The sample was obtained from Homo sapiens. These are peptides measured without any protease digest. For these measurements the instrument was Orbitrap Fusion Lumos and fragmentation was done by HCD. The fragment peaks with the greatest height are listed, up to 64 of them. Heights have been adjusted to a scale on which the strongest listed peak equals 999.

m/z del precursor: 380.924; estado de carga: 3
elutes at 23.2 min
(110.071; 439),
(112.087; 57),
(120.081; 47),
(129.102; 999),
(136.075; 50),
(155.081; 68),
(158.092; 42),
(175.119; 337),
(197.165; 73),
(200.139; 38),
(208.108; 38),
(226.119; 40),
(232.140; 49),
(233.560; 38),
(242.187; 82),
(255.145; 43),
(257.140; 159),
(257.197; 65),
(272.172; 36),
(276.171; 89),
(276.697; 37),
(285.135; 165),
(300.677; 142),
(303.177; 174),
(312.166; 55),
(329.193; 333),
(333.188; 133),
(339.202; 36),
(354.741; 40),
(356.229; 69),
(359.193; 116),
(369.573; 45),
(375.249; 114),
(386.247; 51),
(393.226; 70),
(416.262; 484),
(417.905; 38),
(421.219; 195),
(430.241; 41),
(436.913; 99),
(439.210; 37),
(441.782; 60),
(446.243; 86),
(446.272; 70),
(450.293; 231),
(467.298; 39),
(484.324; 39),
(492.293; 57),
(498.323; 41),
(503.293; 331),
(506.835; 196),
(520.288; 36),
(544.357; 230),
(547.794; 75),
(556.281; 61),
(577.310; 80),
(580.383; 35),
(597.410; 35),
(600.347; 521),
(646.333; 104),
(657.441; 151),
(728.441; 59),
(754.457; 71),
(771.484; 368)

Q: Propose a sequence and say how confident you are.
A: KLKNLKIQR [99%]

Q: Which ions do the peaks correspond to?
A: 112.087 (immonium R-NH3) | 158.092 (y1-NH3) | 175.119 (y1) | 242.187 (b2) | 303.177 (y2) | 354.741 (b6-NH3++) | 356.229 (int(LKN)) | 375.249 (precursor-NH3+++) | 386.247 (y6++) | 416.262 (y3) | 441.782 (y7-NH3++) | 450.293 (y7++) | 467.298 (b4-NH3) | 484.324 (b4) | 498.323 (y8-NH3++) | 506.835 (y8++) | 544.357 (y4) | 580.383 (b5-NH3) | 597.410 (b5) | 657.441 (y5) | 754.457 (y6-NH3) | 771.484 (y6)
Likely also present: HFKKPGLTGR, charge 3, m/z 380.89; its peaks: 232.140 (y2) | 285.135 (b2) | 333.188 (y3) | 446.272 (y4) | 503.293 (y5) | 600.347 (y6) | 728.441 (y7)